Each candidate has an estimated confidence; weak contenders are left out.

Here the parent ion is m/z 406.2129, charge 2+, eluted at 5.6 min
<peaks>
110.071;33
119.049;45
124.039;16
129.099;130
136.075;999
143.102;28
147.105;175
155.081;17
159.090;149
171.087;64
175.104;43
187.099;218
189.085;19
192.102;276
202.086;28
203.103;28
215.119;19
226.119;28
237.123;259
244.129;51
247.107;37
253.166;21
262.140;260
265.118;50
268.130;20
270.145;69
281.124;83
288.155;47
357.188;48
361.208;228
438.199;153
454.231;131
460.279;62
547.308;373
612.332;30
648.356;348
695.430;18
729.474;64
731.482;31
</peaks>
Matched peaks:
136.075  imm(Y)
189.085  int TS
237.123  a(2)
244.129  y(2)-H2O
247.107  b(2)-H2O
262.140  y(2)
265.118  b(2)
270.145  int TSV-H2O
288.155  int TSV
361.208  y(3)
460.279  y(4)
547.308  y(5)
648.356  y(6)
Best candidate: YTSVVDK, probability 0.99
Mass error: -1.3 ppm | Share of listed intensity explained: 60% | Backbone bonds with an ion: 5 of 6 | Precursor neutral mass: 810.411 Da

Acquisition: The proteins underwent trypsin digestion.